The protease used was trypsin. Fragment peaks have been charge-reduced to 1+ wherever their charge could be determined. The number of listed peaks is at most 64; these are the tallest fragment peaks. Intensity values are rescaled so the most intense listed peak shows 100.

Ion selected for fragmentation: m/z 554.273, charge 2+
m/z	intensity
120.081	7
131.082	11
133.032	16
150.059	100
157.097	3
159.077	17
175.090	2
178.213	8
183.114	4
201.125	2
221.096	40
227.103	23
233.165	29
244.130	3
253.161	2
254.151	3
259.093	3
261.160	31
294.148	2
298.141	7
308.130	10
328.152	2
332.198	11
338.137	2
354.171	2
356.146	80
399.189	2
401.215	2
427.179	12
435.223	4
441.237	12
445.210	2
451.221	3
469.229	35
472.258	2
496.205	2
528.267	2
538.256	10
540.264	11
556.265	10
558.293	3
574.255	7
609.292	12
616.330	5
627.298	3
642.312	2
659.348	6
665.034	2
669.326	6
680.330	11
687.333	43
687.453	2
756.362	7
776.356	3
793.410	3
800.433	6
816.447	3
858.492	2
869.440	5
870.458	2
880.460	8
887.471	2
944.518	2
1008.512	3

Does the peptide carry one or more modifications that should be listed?
No, none to report.

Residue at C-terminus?
M, methionine.

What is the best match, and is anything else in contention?
IFAPEEISAM
Certainty: near certain
Other possibilities: none

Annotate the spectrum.
immonium F (120.081) | internal SA-CO (131.082) | y1 (150.059) | internal SA (159.077) | internal IS-H2O (183.114) | internal IS (201.125) | y2 (221.096) | internal PE (227.103) | a2 (233.165) | internal EE (259.093) | b2 (261.160) | internal APE (298.141) | y3 (308.130) | b3 (332.198) | internal PEE-H2O (338.137) | internal PEE (356.146) | internal FAPE (445.210) | internal PEEI (469.229) | internal PEEIS (556.265) | b5 (558.293) | internal PEEISA (627.298) | b6-H2O (669.326) | b6 (687.333) | y7 (776.356) | b8-H2O (869.440)

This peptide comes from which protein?
Endoplasmic reticulum chaperone BIP (SFRICE016243.2, A0A2H1WX17, Spodoptera frugiperda), residues 141 to 150; the same sequence is also encoded elsewhere (other genes: 4).

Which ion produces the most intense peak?
Ion: y1. m/z: 150.059. Corresponds to the last residue (M), charge 1+.